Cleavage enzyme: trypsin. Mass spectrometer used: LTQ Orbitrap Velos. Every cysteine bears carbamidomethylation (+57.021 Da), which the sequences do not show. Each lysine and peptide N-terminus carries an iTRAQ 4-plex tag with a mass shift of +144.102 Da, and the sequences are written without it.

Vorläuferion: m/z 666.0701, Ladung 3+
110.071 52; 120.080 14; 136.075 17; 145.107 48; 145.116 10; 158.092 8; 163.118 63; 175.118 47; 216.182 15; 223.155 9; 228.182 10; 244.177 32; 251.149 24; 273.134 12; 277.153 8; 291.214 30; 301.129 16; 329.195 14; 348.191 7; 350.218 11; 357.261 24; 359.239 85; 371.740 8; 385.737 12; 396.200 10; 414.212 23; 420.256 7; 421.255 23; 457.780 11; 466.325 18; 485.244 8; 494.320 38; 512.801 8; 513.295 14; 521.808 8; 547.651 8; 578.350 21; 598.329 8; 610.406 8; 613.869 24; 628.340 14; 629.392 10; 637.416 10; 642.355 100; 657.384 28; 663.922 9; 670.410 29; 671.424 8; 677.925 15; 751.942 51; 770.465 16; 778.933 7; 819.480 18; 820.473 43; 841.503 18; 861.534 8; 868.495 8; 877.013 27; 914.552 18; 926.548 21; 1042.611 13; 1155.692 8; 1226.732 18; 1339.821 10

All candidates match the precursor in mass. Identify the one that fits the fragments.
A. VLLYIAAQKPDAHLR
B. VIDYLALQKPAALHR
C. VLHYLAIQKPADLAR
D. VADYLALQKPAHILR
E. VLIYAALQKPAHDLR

Result: C, VLHYLAIQKPADLAR.

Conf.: firm, 99%
Fragment ions:
  110.071 imm(H)
  136.075 imm(Y)
  145.107 intact tag
  158.092 y1-NH3
  175.118 y1
  216.182 a1
  223.155 internal LH-CO
  244.177 b1
  251.149 internal LH
  273.134 internal HY-CO
  277.153 internal YL
  301.129 internal HY
  329.195 b4²⁺
  348.191 internal YLA
  357.261 b2
  359.239 y3
  385.737 b5²⁺
  414.212 internal LHY
  421.255 b6²⁺
  457.780 y7²⁺
  466.325 a3
  485.244 internal HYLA
  494.320 b3
  512.801 y8-H2O²⁺
  513.295 y8-NH3²⁺
  521.808 y8²⁺
  578.350 y9²⁺
  613.869 y10²⁺
  629.392 a4
  642.355 y6
  657.384 b4
  670.410 y11²⁺
  677.925 b9²⁺
  751.942 y12²⁺
  770.465 b5
  819.480 b12²⁺
  820.473 y13²⁺
  841.503 b6
  868.495 y14-NH3²⁺
  877.013 y14²⁺
  914.552 y7
  1042.611 y8
  1155.692 y9
  1226.732 y10
  1339.821 y11